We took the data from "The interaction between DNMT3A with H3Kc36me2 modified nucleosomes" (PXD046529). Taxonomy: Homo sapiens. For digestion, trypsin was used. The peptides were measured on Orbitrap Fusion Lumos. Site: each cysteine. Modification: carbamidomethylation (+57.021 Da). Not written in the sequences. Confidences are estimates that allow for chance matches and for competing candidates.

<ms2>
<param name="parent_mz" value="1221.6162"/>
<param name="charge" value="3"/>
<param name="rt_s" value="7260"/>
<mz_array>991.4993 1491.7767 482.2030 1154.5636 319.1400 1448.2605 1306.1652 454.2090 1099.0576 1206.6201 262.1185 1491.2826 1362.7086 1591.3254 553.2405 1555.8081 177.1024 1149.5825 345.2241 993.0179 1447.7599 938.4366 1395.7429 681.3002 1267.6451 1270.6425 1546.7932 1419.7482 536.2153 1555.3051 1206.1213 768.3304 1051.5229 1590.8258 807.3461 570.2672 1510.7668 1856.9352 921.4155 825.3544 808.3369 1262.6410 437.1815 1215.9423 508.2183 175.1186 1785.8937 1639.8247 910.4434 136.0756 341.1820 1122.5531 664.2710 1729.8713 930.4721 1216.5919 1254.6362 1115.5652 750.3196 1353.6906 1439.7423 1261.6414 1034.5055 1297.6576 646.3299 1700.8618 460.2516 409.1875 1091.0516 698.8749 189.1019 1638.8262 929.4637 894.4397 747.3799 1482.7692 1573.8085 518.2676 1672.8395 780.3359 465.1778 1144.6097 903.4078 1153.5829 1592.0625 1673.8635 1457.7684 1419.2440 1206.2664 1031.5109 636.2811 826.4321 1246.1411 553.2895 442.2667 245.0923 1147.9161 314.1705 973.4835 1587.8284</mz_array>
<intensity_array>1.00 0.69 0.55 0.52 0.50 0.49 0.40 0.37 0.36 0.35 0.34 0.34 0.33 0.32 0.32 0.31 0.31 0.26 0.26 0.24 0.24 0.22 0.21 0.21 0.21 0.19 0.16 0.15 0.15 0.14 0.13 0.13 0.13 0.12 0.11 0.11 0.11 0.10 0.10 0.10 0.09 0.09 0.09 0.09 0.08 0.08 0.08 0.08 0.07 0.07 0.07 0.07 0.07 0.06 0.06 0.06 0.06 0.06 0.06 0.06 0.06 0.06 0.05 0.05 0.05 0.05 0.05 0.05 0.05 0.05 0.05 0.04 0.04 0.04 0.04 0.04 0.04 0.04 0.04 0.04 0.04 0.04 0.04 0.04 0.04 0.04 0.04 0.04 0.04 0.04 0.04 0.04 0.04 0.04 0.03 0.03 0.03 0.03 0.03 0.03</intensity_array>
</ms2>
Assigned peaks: no ion series assigned
Sequences that fit: no confident match
Neutral mass: 3661.827 Da